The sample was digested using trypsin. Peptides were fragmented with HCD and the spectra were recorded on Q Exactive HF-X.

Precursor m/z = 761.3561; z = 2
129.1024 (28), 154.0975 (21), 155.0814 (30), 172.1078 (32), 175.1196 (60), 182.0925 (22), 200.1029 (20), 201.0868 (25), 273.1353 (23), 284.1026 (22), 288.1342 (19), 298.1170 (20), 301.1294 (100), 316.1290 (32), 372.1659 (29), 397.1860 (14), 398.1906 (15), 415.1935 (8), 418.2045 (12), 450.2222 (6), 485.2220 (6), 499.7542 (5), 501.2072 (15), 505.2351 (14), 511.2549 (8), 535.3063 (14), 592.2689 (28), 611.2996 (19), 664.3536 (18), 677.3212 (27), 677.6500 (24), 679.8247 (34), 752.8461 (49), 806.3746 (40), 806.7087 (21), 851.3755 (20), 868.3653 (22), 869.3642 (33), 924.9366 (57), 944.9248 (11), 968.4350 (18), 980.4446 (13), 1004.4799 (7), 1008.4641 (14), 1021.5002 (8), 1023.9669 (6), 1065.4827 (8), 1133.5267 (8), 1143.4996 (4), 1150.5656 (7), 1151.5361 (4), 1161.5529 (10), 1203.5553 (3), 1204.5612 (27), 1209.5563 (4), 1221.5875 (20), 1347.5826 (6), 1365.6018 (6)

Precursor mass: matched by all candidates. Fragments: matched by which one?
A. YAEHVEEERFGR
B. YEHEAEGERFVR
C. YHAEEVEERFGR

C fits best.

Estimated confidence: 99%
Peaks accounted for:
mz,ion
175.1196,y1+
273.1353,a2+
301.1294,b2+
372.1659,b3+
415.1935,EER internal
501.2072,b4+
511.2549,y8++
535.3063,y4+
611.2996,y10++
664.3536,y5+
679.8247,y11++
752.8461,precursor-NH3++
1004.4799,y8-NH3+
1021.5002,y8+
1133.5267,y9-NH3+
1143.4996,b9+
1150.5656,y9+
1203.5553,y10-H2O+
1204.5612,y10-NH3+
1221.5875,y10+
1347.5826,b11+